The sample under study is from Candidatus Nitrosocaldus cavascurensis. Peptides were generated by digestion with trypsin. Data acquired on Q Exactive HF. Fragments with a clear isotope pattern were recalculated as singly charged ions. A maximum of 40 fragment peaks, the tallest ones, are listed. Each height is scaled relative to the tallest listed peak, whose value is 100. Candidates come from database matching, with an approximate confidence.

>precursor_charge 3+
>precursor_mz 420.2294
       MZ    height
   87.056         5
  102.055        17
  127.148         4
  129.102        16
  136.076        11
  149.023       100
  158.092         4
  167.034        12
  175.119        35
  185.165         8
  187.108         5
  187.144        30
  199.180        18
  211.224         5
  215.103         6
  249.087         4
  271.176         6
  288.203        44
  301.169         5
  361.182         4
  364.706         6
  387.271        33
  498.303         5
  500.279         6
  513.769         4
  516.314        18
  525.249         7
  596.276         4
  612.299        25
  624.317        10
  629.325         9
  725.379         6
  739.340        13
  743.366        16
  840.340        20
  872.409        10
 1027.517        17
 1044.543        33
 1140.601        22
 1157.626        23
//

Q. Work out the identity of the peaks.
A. 288.203 y2 | 175.119 y1 | 1044.543 y8 | 387.271 y3 | 187.144 a2 | 612.299 b5-NH3 | 1157.626 y9 | 1140.601 y9-NH3 | 516.314 y4 | 1027.517 y8-NH3 | 102.055 imm E | 743.366 b6 | 872.409 b7 | 629.325 b5 | 500.279 b4 | 271.176 y2-NH3 | 87.056 imm N | 498.303 y4-H2O | 513.769 y8-H2O++ | 158.092 y1-NH3

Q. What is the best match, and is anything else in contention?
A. TLREENEVLR (0.99)

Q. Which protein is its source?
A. DUF4332 domain-containing protein (NCAV_0303, A0A2K5APF1), residues 24 to 33.

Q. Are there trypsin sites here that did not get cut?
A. The sequence shows 1: after R3.